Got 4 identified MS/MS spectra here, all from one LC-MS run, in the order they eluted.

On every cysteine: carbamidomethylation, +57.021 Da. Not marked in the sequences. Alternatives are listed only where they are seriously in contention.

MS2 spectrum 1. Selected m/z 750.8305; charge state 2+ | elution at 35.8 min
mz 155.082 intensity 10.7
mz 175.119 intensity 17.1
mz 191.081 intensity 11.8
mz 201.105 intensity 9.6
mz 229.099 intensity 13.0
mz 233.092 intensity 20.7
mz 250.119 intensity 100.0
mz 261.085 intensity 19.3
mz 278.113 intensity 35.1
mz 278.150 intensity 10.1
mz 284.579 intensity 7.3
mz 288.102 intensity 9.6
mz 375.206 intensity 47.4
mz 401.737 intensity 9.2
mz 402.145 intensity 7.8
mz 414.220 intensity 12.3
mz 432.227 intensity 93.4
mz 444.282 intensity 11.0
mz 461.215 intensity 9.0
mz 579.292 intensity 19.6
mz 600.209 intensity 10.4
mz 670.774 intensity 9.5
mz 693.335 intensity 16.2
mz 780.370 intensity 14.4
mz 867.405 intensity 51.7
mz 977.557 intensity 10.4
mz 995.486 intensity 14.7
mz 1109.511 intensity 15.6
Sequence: NYNNQSSNFGPMK
Confidence: 0.99
Other contenders: none
Bond coverage: 9 of 12; Measured neutral mass: 1499.646 Da; Order not shown by the fragments: N1-Y2, N4-Q5, M12-K13
Annotated peaks: 155.082 is internal GP, 201.105 is internal PM-CO, 229.099 is internal PM, 250.119 is a2, 261.085 is b2-NH3, 278.113 is b2, 278.150 is y2, 375.206 is y3, 432.227 is y4, 579.292 is y5, 693.335 is y6, 780.370 is y7, 867.405 is y8, 1109.511 is y10

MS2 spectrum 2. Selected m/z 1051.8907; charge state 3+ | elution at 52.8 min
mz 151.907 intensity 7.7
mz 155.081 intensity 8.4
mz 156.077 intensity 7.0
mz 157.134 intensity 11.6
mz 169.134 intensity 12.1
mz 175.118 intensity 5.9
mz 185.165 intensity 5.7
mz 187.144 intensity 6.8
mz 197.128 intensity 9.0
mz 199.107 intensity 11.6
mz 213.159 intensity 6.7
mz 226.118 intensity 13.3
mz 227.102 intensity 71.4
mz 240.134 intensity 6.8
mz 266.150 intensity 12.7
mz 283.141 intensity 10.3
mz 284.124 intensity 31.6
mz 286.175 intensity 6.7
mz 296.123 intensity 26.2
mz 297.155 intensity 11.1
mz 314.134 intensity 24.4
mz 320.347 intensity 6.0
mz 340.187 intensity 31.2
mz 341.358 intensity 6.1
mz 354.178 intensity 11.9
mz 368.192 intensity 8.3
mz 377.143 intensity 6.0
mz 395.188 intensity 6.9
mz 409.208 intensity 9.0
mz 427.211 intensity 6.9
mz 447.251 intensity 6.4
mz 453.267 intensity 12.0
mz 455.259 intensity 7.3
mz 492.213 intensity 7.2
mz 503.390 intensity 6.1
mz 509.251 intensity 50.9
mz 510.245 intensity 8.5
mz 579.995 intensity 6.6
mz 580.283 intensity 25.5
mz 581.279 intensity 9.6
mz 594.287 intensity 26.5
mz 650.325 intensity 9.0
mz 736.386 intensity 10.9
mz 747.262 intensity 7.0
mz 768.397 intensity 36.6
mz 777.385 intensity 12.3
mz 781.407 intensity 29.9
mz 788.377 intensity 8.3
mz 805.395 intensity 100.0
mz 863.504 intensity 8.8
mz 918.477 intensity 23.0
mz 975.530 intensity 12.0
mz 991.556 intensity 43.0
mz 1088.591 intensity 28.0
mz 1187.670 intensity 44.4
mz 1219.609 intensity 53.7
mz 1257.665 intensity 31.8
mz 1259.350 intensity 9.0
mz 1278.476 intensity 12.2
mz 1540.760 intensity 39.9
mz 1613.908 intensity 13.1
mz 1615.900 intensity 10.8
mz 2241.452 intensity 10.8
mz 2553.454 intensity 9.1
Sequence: VLGKPEPAAQPVPESLPGEPEILPQAPANAH
Confidence: 0.90
Other contenders: none
Bond coverage: 12 of 30; Source protein: Protein AATF (AATF, Q9NY61); Location: 419-449; Measured neutral mass: 3152.650 Da; Order not shown by the fragments: V1-L2, G3-A9, P13-L16, P17-E19, P20-I22, P24-Q25, P27-A30
Annotated peaks: 156.077 is y1, 185.165 is a2, 213.159 is b2, 240.134 is internal PAA, 283.141 is internal PAN, 284.124 is internal PGE, 296.123 is internal PES-H2O, 297.155 is internal AQP, 314.134 is internal PES, 340.187 is internal PEI, 354.178 is internal APAN, 368.192 is internal PAAQ, 492.213 is y5-NH3, 509.251 is y5, 580.283 is y6, 594.287 is internal PEPAAQ, 788.377 is y8-NH3, 805.395 is y8, 863.504 is b9, 918.477 is y9, 991.556 is b10, 1088.591 is b11, 1187.670 is b12, 1257.665 is y12, 1540.760 is y15, 1613.908 is b16

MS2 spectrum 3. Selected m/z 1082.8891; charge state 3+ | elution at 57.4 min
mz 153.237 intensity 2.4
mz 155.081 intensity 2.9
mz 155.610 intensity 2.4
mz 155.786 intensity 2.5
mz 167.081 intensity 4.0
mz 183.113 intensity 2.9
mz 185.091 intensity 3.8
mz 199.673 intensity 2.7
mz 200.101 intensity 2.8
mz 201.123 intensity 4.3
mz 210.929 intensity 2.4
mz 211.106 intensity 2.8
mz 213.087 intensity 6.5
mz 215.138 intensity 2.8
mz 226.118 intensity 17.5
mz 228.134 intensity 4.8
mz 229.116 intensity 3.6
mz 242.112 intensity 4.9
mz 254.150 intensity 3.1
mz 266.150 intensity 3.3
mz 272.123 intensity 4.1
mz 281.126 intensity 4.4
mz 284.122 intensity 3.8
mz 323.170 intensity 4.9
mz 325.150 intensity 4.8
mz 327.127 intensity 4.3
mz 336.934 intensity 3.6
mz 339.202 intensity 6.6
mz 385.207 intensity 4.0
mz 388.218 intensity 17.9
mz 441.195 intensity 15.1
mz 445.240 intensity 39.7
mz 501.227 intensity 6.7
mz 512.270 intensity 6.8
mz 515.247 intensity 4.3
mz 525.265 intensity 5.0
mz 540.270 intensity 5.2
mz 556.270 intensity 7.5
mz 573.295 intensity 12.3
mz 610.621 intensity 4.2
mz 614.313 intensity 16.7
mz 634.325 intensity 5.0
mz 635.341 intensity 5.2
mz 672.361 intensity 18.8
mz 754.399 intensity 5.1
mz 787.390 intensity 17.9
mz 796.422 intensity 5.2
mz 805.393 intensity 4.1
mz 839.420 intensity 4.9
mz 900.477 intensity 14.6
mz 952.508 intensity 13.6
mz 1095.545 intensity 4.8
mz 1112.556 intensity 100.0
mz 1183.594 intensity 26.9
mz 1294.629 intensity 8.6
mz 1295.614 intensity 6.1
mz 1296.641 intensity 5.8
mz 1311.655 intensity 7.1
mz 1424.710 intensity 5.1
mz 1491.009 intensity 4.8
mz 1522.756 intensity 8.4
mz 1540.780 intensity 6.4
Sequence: IGVDASAPQIGGSITGPSVEVQAPDIDVQGPGSK
Confidence: 0.90
Other contenders: none
Bond coverage: 13 of 33; Source protein: Neuroblast differentiation-associated protein AHNAK (AHNAK, Q09666); Location: 395-428; Measured neutral mass: 3245.645 Da; Order not shown by the fragments: I1-D4, A5-A7, P8-Q9, G11-V21, P24-D25, P31-K34
Annotated peaks: 155.081 is internal GP, 167.081 is internal PS-H2O, 183.113 is internal SI-H2O, 185.091 is internal PS, 200.101 is internal QA, 201.123 is internal SI, 211.106 is internal VE-H2O, 213.087 is internal PD, 215.138 is internal IT, 226.118 is internal PQ, 228.134 is internal VQ, 229.116 is internal VE, 242.112 is internal GPS, 272.123 is internal GVD, 284.122 is internal APD, 339.202 is internal PQI, 385.207 is b4, 388.218 is y4, 441.195 is internal PDID, 445.240 is y5, 512.270 is internal PSVEV, 525.265 is b6-H2O, 556.270 is y6-NH3, 573.295 is y6, 614.313 is b7, 672.361 is y7, 787.390 is y8, 839.420 is b9, 900.477 is y9, 952.508 is b10, 1112.556 is y11, 1183.594 is y12, 1294.629 is y13-NH3, 1311.655 is y13

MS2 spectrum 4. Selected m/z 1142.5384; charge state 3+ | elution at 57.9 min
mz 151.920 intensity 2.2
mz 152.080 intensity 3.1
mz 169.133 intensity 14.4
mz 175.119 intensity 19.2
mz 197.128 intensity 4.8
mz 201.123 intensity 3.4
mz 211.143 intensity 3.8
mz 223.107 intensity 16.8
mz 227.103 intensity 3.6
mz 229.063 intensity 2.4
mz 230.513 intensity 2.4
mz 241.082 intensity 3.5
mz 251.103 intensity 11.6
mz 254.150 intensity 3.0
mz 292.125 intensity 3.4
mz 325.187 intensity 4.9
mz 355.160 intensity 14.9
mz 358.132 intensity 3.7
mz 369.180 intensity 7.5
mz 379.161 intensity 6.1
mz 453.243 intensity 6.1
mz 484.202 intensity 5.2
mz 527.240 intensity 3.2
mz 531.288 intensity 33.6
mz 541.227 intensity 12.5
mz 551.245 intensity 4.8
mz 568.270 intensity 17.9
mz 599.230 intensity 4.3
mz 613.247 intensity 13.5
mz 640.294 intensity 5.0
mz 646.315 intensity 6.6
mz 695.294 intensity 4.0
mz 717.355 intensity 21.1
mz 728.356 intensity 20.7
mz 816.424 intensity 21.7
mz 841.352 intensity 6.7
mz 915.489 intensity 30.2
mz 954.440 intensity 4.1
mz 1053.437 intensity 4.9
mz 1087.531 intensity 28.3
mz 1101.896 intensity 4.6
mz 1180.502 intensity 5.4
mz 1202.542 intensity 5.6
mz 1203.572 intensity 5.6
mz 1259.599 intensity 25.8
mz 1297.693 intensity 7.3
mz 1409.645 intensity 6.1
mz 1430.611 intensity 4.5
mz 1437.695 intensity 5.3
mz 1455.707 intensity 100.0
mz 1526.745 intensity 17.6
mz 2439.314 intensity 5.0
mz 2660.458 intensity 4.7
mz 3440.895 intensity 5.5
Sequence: SYQPLNQDPEQEEVELAPVGDGDVVADIQDR
Confidence: 0.90
Other contenders: none
Bond coverage: 11 of 30; Source protein: Male-enhanced antigen 1 (MEA1, Q16626); Location: 69-99; Measured neutral mass: 3424.593 Da; Order not shown by the fragments: S1-Y2, P4-L16, P18-D21, G22-D23, I28-D30
Annotated peaks: 169.133 is internal PV-CO, 175.119 is y1, 197.128 is internal PV, 211.143 is internal PL, 223.107 is a2, 227.103 is internal PE, 251.103 is b2, 254.150 is internal PVG, 325.187 is internal PLN, 355.160 is internal PEQ, 369.180 is internal PVGD, 379.161 is b3, 453.243 is internal QPLN, 484.202 is internal PEQE, 531.288 is y4, 541.227 is internal PVGDGD, 568.270 is internal PLNQD, 613.247 is internal PEQEE, 646.315 is y5, 717.355 is y6, 728.356 is y14++, 816.424 is y7, 915.489 is y8, 1087.531 is y10, 1437.695 is y14-H2O, 1455.707 is y14, 1526.745 is y15

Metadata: Source species: Homo sapiens. HEK-293 cell proteins digested for shotgun proteomics, peptides fractionated, analysed by LC-MS/MS on a Q Exactive at high resolution. Conditions of this sample: strain: HEK-293; material: cells; method: Q Exactive shotgun LC-MS/MS. Fragmented using HCD.